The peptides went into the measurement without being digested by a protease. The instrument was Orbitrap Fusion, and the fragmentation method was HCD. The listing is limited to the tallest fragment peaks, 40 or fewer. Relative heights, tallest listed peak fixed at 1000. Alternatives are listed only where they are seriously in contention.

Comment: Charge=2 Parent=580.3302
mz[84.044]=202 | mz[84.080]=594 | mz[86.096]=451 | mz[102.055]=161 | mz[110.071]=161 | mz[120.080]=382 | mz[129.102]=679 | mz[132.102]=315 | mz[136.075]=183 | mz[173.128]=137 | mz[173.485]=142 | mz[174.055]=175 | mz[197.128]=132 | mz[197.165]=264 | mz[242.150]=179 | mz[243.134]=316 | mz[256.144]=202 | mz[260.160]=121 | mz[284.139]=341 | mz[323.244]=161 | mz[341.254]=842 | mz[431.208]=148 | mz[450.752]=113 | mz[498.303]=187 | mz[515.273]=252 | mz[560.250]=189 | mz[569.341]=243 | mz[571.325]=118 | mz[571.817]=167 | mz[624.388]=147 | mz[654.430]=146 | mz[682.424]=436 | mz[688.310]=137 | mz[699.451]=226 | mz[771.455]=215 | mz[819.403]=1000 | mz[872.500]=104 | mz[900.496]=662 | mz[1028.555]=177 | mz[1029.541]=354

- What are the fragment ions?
  132.102 -> y1 +L, 260.160 -> y2 +Q, 819.403 -> y6, 341.254 -> b3 +KVL, 624.388 -> b5 +PW, 771.455 -> b6 +F, 900.496 -> b7 +E, 450.752 -> b7²⁺, 1028.555 -> b8 +Q, 242.150 -> y2-H2O, 243.134 -> y2-NH3, 323.244 -> b3-H2O, 872.500 -> a7, 571.325 -> prec-H2O²⁺, 571.817 -> prec-NH3²⁺, 256.144 -> internal PW-CO, 284.139 -> internal PW, 431.208 -> internal PWF, 560.250 -> internal PWFE, 688.310 -> internal PWFEQ, 84.044 -> immonium E-H2O, 84.080 -> immonium K-NH3, 86.096 -> immonium L/I, 102.055 -> immonium E, 120.080 -> immonium F

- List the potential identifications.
  KVLPWFEQL 99%

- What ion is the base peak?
  That peak, m/z 819.403, is y6: the last 6 residues (PWFEQL), charge 1+.